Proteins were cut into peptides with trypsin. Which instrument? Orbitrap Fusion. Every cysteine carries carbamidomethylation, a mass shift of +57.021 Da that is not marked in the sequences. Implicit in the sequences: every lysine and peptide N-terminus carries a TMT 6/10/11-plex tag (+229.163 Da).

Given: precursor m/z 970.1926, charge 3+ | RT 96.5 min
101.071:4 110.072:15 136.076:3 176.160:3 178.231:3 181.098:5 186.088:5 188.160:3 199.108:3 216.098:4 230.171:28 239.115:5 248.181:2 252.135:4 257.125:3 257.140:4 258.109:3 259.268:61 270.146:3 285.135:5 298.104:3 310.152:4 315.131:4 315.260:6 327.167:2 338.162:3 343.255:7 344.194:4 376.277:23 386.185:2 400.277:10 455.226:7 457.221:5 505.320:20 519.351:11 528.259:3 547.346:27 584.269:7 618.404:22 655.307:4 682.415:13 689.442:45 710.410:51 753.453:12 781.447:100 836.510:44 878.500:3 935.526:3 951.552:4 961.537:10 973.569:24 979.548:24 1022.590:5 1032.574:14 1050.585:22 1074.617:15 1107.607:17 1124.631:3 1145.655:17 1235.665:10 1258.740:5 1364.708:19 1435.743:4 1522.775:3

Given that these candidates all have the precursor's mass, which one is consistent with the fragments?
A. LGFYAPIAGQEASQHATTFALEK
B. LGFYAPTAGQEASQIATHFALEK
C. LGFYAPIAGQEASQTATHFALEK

Choose B, LGFYAPTAGQEASQIATHFALEK. b and y ion matches: 11 for A, 22 for B and 14 for C.

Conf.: very strong
Matched peaks: [(376.277, "y1+"), (505.320, "y2+"), (618.404, "y3+"), (689.442, "y4+"), (836.510, "y5+"), (973.569, "y6+"), (1074.617, "y7+"), (1145.655, "y8+"), (1258.740, "y9+"), (343.255, "b1+"), (400.277, "b2+"), (547.346, "b3+"), (710.410, "b4+"), (781.447, "b5+"), (878.500, "b6+"), (979.548, "b7+"), (1050.585, "b8+"), (1107.607, "b9+"), (1235.665, "b10+"), (1364.708, "b11+"), (1435.743, "b12+"), (1522.775, "b13+"), (961.537, "b7-H2O+"), (1032.574, "b8-H2O+"), (315.260, "a1+"), (519.351, "a3+"), (682.415, "a4+"), (753.453, "a5+"), (951.552, "a7+"), (1022.590, "a8+"), (181.098, "internal PT-H2O"), (186.088, "internal GQ"), (199.108, "internal PT"), (216.098, "internal SQ"), (239.115, "internal TH"), (252.135, "internal APT-H2O"), (257.125, "internal AGQ"), (257.140, "internal HF-CO"), (258.109, "internal QE"), (270.146, "internal APT"), (285.135, "internal HF"), (310.152, "internal ATH"), (315.131, "internal GQE"), (327.167, "internal PTAG"), (386.185, "internal THF"), (455.226, "internal PTAGQ"), (457.221, "internal ATHF"), (584.269, "internal PTAGQE"), (101.071, "immonium Q"), (110.072, "immonium H"), (136.076, "immonium Y"), (230.171, "cleaved tag")]